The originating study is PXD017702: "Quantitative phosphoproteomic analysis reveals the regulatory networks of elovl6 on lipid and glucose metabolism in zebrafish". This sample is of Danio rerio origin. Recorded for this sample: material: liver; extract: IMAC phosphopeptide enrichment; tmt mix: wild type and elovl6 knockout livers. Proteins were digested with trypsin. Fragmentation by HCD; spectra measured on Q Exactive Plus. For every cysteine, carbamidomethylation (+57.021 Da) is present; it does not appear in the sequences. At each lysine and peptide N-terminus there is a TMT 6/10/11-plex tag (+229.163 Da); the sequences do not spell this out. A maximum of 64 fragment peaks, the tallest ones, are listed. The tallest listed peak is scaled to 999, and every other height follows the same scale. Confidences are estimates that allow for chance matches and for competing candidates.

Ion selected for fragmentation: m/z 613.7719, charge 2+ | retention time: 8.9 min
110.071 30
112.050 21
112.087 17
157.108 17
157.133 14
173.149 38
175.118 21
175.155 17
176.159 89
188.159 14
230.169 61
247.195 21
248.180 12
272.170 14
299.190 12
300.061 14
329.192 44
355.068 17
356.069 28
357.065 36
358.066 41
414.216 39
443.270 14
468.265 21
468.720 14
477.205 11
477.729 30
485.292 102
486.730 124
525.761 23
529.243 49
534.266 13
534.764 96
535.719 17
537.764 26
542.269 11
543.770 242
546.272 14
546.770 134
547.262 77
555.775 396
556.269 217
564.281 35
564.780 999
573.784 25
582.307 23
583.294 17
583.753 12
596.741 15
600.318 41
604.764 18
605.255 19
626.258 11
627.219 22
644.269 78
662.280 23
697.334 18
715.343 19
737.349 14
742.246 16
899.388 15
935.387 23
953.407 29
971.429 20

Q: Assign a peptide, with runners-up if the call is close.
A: S(+79.97)DDDRGPR [99%]

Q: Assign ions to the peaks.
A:
- 112.09: imm R-NH3
- 157.11: y1-H2O+
- 175.12: y1+
- 230.17: intact tag
- 272.17: y2+
- 329.19: y3+
- 414.22: b2-H3PO4+
- 468.27: y4-NH3+
- 477.73: b7-H3PO4++
- 485.29: y4+
- 529.24: b3-H3PO4+
- 564.78: precursor-H3PO4++
- 582.31: y5-H2O+
- 583.29: y5-NH3+
- 600.32: y5+
- 604.76: precursor-H2O++
- 605.26: precursor-NH3++
- 627.22: b3+
- 644.27: b4-H3PO4+
- 697.33: y6-H2O+
- 715.34: y6+
- 742.25: b4+

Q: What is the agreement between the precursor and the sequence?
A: Theory gives m/z 613.7718; the error is then +0.1 ppm.

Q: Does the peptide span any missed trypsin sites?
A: The enzyme failed to cut after R5, giving a count of 1.

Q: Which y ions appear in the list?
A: y1, y2, y3, y4, y5 and y6.

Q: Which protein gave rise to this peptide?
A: Eukaryotic translation initiation factor 3 subunit A (eif3a, Q6PCR7), residues 1023 to 1030 (other genes whose proteins hold it: 1).